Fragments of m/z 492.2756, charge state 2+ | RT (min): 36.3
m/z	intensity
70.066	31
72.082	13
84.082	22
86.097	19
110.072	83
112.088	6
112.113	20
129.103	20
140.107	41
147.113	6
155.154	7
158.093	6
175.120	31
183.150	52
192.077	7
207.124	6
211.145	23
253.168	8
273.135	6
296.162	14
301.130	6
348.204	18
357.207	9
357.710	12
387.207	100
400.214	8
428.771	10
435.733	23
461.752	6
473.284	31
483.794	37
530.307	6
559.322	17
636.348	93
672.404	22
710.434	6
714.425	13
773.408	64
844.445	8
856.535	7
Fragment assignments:
  175.120 y1
  473.284 y3
  636.348 y4
  773.408 y5
  387.207 y5++
  435.733 y6++
  211.145 b2
  348.204 b3
  158.093 y1-NH3
  183.150 a2
  273.135 internal-HY-CO
  301.130 internal-HY
  70.066 P immonium
  86.097 L/I immonium
  110.072 H immonium
  112.088 R-NH3 immonium
Matches:
- LPHYNK[Propionyl]R	90%
Mods: propionylation on K6
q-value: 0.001
From protein: Histone H2B type F-S (H2BC12L, P57053)
Position in protein: 81-87
Organism: Homo sapiens
Observed mass: 982.537 Da

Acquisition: The sample under study is from Homo sapiens. The study asks how pediatric glioma histone H3.3 mutations (K27M, G34R, G34V) affect histone modifications alongside aberrant DNA repair. U2OS cells expressing SNAP-tagged wild-type or mutant H3.3 were extracted, and histone bands were profiled for post-translational modifications by label-free LC-MS/MS, with solvent blanks included. Conditions of this sample: strain: U2OS; material: cells (histone gel bands from total extract). Protease used: trypsin. The measurements used Q Exactive HF as the mass spectrometer and HCD for fragmentation.